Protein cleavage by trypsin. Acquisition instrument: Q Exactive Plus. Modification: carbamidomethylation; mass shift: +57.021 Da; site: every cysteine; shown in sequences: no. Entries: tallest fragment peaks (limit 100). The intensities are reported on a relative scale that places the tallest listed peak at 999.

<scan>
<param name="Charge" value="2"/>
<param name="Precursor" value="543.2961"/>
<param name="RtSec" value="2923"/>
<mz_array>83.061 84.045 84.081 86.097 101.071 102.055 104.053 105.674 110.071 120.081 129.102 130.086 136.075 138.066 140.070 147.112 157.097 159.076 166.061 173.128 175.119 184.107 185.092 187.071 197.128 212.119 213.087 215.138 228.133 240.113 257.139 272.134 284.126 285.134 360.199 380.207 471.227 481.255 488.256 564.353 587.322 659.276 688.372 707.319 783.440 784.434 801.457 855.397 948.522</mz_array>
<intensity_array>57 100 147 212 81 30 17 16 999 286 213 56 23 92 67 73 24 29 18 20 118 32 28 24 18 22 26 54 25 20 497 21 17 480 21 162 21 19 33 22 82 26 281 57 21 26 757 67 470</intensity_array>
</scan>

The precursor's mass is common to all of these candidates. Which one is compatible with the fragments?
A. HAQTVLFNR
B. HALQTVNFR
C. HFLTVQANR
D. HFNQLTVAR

C: HFLTVQANR. Matched fragment ions of the b and y series: 2 for A, 2 for B, 8 for C and 4 for D.

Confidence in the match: 99%
Marked peaks:
175.119  y1
360.199  y3
488.256  y4
587.322  y5
688.372  y6
801.457  y7
948.522  y8
285.134  b2
272.134  y2-NH3
471.227  y4-NH3
783.440  y7-H2O
784.434  y7-NH3
380.207  b3-H2O
481.255  b4-H2O
257.139  a2
197.128  int. LT-H2O
215.138  int. LT
228.133  int. VQ
84.045  immonium Q-NH3
86.097  immonium L/I
101.071  immonium Q
110.071  immonium H
120.081  immonium F